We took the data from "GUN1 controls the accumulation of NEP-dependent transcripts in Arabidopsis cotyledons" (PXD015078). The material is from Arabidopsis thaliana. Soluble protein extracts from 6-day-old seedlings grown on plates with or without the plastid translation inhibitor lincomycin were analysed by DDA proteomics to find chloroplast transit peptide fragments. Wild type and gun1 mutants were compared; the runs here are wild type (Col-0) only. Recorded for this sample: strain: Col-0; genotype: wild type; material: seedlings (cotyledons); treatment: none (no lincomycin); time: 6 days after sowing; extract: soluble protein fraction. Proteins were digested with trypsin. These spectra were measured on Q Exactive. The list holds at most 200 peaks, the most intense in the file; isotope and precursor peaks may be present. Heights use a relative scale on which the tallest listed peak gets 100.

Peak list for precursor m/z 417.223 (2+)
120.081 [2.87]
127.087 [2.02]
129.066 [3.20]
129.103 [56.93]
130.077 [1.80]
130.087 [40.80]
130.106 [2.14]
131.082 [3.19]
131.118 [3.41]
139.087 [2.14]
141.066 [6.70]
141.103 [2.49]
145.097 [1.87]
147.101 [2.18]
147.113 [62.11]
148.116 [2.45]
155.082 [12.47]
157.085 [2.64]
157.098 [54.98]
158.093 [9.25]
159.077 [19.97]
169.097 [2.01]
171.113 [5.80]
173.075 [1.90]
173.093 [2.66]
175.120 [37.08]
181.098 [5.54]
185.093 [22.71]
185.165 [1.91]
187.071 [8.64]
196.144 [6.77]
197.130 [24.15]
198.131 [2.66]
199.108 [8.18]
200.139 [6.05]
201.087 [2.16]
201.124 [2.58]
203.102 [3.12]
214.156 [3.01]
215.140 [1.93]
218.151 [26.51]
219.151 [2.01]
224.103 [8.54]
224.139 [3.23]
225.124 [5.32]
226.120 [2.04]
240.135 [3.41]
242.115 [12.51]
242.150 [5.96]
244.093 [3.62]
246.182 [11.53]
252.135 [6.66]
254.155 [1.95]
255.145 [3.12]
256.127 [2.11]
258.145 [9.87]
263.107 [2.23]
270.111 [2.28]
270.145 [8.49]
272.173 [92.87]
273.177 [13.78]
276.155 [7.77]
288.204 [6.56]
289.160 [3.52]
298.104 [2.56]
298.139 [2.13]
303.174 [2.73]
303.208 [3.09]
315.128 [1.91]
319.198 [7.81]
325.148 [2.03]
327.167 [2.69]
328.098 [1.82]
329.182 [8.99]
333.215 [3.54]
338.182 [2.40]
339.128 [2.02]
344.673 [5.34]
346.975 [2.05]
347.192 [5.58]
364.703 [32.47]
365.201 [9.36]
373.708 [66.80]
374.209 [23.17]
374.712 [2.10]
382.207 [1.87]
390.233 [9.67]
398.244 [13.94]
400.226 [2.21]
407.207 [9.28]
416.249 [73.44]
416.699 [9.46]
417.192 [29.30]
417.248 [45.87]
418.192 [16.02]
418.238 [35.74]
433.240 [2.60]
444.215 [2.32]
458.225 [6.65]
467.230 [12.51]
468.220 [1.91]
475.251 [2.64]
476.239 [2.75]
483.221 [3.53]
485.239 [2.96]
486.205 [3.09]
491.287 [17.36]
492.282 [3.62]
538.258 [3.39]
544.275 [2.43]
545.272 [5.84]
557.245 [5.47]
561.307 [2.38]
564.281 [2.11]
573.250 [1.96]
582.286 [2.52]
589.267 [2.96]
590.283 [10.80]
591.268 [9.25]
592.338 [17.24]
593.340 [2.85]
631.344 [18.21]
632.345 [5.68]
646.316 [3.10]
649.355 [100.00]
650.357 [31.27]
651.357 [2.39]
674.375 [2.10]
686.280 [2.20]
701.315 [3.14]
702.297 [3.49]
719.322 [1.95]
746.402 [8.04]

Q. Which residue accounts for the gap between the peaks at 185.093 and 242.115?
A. Gap of 57.022 observed, consistent with residue mass 57.021 for glycine (G).

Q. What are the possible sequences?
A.
1) SPGTTGSVK, almost certain

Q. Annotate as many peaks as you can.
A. 127.087 internal PG-CO, 129.103 y1-H2O, 130.087 y1-NH3, 130.106 y1-H2O M+1, 131.082 internal GT-CO, 141.066 internal GT-H2O, 147.113 y1, 148.116 y1 M+1, 155.082 internal PG, 157.098 a2, 159.077 internal GT, 185.093 b2, 203.102 internal TT, 224.103 b3-H2O, 242.115 b3, 246.182 y2, 325.148 b4-H2O, 333.215 y3, 364.703 y8-H2O(2+), 365.201 y8-H2O(2+) M+1, 373.708 y8(2+), 374.209 y8(2+) M+1, 374.712 y8(2+) M+2, 390.233 y4, 444.215 b5, 483.221 b6-H2O, 491.287 y5, 592.338 y6, 593.340 y6 M+1, 631.344 y7-H2O, 632.345 y7-H2O M+1, 649.355 y7, 650.357 y7 M+1, 651.357 y7 M+2, 746.402 y8

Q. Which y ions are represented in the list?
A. y1, y2, y3, y4, y5, y6, y7 and y8.

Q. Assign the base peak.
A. Ion: y7. m/z: 649.355. Corresponds to the last 7 residues (GTTGSVK), charge 1+.

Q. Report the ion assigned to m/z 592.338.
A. m/z: 592.338 | Ion: y6 | Description: the last 6 residues (TTGSVK), charge 1+

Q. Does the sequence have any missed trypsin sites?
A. None present.